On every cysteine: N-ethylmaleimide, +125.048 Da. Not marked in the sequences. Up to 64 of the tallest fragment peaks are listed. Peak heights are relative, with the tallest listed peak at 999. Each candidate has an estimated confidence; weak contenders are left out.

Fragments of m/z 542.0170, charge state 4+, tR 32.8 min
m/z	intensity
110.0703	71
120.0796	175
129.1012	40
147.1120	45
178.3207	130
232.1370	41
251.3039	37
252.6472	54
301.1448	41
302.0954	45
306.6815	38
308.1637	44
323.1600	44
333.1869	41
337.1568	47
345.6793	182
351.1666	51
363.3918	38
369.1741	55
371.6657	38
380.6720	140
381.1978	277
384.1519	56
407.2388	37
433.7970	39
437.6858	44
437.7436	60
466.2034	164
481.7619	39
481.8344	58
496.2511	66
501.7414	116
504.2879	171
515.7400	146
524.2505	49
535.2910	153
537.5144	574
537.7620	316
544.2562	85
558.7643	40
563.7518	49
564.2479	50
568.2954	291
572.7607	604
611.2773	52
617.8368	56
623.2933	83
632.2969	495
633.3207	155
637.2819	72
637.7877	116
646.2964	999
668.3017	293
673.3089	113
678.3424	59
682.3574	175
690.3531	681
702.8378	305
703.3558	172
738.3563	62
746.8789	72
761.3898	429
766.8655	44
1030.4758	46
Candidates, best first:
  TYRDHSNGVGGFLAGESNRK | near certain, 99%
Mods: none; Monoisotopic mass: 2164.0410 Da; Mass error: -1.0 ppm; Matched intensity: 73%; Bonds covered: 12 of 19; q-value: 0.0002; Order taken from the database: T1-H5, N7-G8, S17-R19
Identified fragments:
147.1120 → y1+
504.2879 → y4+
252.6472 → y4++
690.3531 → y6+
345.6793 → y6++
761.3898 → y7+
381.1978 → y7++
437.7436 → y8++
568.2954 → y11++
617.8368 → y12++
703.3558 → y14++
746.8789 → y15++
673.3089 → b5+
337.1568 → b5++
380.6720 → b6++
466.2034 → b8++
1030.4758 → b9+
515.7400 → b9++
544.2562 → b10++
572.7607 → b11++
646.2964 → b12++
702.8378 → b13++
738.3563 → b14++
766.8655 → b15++
129.1012 → y1-H2O+
308.1637 → y5-H2O++
371.6657 → b6-H2O++
563.7518 → b11-H2O++
564.2479 → b11-NH3++
637.2819 → b12-H2O++
637.7877 → b12-NH3++
537.5144 → precursor-H2O++++
537.7620 → precursor-NH3++++
110.0703 → imm. H
120.0796 → imm. F

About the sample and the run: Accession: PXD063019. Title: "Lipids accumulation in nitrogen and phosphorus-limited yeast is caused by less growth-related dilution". Species listed for the study: Yarrowia lipolytica and Rhodotorula toruloides. The protein sample was treated with trypsin for digestion. Dissociation method: HCD.